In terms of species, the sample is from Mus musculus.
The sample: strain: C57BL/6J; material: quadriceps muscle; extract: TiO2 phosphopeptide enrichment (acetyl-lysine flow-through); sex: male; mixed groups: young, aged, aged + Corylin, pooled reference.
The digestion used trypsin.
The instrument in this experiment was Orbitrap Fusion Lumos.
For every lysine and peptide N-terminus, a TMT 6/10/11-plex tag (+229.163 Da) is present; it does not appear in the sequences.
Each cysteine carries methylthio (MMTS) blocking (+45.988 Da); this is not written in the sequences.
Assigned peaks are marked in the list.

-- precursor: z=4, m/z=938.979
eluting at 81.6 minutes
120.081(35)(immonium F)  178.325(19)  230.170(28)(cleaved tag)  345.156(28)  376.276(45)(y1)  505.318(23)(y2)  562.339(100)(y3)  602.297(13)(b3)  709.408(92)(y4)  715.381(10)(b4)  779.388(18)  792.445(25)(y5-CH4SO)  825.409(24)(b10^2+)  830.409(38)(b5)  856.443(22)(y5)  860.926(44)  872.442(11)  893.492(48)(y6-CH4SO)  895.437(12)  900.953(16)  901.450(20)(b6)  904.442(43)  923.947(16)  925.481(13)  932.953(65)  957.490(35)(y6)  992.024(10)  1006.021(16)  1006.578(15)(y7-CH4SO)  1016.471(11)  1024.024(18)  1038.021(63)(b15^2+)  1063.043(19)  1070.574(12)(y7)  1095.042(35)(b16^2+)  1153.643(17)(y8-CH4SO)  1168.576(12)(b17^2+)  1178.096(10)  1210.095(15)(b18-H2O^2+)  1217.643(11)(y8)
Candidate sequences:
1. NEELDAMMKEASGPINFTVFLTM[Oxidation]FGEK (0.90)
Calculated mass: 3751.9120 Da; Intensity explained: 67%; Cleavages seen: 16 of 26; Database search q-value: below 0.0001; Neutral mass: 3751.887 Da